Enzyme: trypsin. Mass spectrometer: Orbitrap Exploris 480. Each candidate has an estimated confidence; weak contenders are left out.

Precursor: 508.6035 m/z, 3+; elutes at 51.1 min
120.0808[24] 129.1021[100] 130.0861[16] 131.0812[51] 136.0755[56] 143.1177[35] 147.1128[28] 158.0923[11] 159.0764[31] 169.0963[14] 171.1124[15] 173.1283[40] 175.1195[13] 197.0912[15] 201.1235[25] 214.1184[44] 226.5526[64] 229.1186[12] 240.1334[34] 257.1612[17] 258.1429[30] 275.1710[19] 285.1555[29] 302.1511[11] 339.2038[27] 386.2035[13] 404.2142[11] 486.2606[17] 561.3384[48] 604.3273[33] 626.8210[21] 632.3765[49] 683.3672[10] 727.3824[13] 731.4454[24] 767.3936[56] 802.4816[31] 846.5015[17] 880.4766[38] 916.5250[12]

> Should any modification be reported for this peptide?
No reportable modification.

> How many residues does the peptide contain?
13 amino acid residues.

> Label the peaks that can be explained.
129.1021 y1-H2O, 136.0755 imm(Y), 767.3936 y6, 131.0812 a2, 880.4766 y7, 604.3273 y5, 159.0764 b2, 258.1429 y2-NH3, 147.1128 y1, 626.8210 y10++, 275.1710 y2, 257.1612 y2-H2O, 130.0861 y1-NH3, 386.2035 y3-H2O, 404.2142 y3, 683.3672 y11++

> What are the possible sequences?
ASLDEKIYSLEQK
ID confidence: almost certain, 99%
Probable second peptide in the scan: VNAVAPGFIK (2+, m/z 508.30): 214.1184 b2, 285.1555 b3, 561.3384 y5, 632.3765 y6, 731.4454 y7, 802.4816 y8, 916.5250 y9